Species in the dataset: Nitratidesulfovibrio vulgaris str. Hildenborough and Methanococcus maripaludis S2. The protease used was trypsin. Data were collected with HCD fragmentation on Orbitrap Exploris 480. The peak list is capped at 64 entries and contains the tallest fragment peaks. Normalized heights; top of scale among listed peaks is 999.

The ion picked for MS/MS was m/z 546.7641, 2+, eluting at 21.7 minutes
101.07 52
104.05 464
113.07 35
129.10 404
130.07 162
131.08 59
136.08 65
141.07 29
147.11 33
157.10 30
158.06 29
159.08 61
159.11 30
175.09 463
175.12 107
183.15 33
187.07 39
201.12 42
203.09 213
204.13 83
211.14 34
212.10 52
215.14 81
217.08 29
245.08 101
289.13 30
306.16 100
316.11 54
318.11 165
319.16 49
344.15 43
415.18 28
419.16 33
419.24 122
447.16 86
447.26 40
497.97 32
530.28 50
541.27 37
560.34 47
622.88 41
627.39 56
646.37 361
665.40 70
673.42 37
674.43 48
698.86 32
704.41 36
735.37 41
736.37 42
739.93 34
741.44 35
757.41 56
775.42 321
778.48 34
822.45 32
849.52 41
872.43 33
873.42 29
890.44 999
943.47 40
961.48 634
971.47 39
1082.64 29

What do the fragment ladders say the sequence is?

The precursor's neutral mass is 1091.514 Da, given m/z 546.7641 and charge 2+.

With water plus a proton (19.018) as the starting point, the y ladder from the C-terminus reads:
y1 175.12: +156.10 = R
y2 306.16: +131.04 = M
y3 419.24: +113.08 = L/I
y5 646.37: +227.13 = a gap that fits A + R, or L/I + N, or Q + V (order open)
y6 775.42: +129.05 = E
y7 890.44: +115.02 = D
y8 961.48: +71.04 = A
From: last y ion; to: whole peptide (MH+); difference: 131.04 = M

For the b series, read from the N-terminus and start from a proton (1.007):
b2 203.09: +202.08 = a gap that fits A + M, or C + V, or T + T (order open)
b3 318.11: +115.02 = D
b4 447.16: +129.05 = E

Combined: MADE<gap 227.13>LMR. These steps give only the mass of each gap. Mass does not tell L from I, so L stands for either.

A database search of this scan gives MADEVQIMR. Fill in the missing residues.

227.13 Da is VQ, whose residues add up to 227.127.
Whole peptide: calculated 1091.510 Da, measured 1091.514.

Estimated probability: 99%
Fragment assignments:
| m/z | ion |
|---|---|
| 890.44 | y7 |
| 961.48 | y8 |
| 104.05 | imm M |
| 175.09 | a2 |
| 646.37 | y5 |
| 775.42 | y6 |
| 203.09 | b2 |
| 318.11 | b3 |
| 419.24 | y3 |
| 175.12 | y1 |
| 245.08 | int. DE |
| 306.16 | y2 |
| 447.16 | b4 |
| 159.08 | int. AD-CO |
| 757.41 | y6-H2O |
| 316.11 | int. ADE |
| 101.07 | imm Q |
| 530.28 | y4-NH3 |
| 344.15 | int. DEV |
| 943.47 | y8-H2O |
| 187.07 | int. AD |
| 872.43 | y7-H2O |
| 419.16 | a4 |
| 289.13 | y2-NH3 |
| 217.08 | int. DE-CO |
| 873.42 | y7-NH3 |
| 415.18 | int. ADEV |